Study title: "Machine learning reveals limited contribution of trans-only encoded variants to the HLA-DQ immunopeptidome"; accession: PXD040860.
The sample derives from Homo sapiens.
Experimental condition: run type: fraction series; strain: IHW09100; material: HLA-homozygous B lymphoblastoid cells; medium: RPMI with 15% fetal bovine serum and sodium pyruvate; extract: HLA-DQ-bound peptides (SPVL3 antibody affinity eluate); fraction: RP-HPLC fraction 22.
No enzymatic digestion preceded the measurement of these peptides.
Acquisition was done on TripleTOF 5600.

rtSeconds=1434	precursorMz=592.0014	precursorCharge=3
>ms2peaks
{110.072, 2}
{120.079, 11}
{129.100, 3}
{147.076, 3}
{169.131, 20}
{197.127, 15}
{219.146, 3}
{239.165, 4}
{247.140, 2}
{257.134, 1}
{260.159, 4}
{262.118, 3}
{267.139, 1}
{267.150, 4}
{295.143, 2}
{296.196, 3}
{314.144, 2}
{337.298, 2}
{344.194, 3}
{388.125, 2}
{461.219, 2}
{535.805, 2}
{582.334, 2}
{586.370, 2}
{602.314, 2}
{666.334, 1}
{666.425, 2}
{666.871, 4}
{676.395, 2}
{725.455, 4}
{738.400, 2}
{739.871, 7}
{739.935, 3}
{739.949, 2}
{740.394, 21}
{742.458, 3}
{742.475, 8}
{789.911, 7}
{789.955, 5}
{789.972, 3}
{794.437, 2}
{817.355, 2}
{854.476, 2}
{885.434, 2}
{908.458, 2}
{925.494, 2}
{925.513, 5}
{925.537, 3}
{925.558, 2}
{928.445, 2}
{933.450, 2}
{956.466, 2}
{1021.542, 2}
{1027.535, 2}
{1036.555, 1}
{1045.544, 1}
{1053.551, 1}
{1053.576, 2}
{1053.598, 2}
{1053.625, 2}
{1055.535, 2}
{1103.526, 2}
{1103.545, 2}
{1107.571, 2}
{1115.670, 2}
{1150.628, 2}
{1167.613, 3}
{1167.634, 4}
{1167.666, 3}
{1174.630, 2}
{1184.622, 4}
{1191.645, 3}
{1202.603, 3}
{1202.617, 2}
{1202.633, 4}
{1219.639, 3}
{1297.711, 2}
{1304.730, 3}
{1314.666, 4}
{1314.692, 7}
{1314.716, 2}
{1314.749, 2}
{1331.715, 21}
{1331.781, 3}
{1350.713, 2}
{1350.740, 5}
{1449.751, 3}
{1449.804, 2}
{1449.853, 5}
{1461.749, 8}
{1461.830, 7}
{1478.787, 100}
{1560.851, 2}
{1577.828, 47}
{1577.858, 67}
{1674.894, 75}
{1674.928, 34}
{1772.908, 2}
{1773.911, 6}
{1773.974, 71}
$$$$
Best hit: VPVFFNQAERRAVLQ
P(correct): 0.99
Mods: none
Chemical formula: C81H128N24O21
Theoretical neutral mass: 1772.9686 Da
Explained intensity: 63%
Cleavages seen: 10 of 14
Peak assignments: 1478.787: y12; 1674.894: y14; 1773.974: p; 1577.858: y13; 1331.715: y11; 169.131: a2; 197.127: b2; 120.079: imm(F); 1461.749: y12-NH3; 742.475: y6; 1314.692: y11-NH3; 925.513: y8-NH3; 1184.622: y10; 725.455: y6-NH3; 267.150: internal FF-CO; 260.159: y2; 219.146: internal VF-CO; 344.194: internal PVF; 147.076: y1; 262.118: internal FN; 1167.613: y10-NH3; 296.196: b3; 247.140: internal VF; 1560.851: y13-NH3; 295.143: internal FF; 314.144: internal NQA; 586.370: y5; 854.476: y7-NH3; 535.805: y9^2+; 461.219: internal FNQA; 1053.576: y9-NH3; 885.434: b8-H2O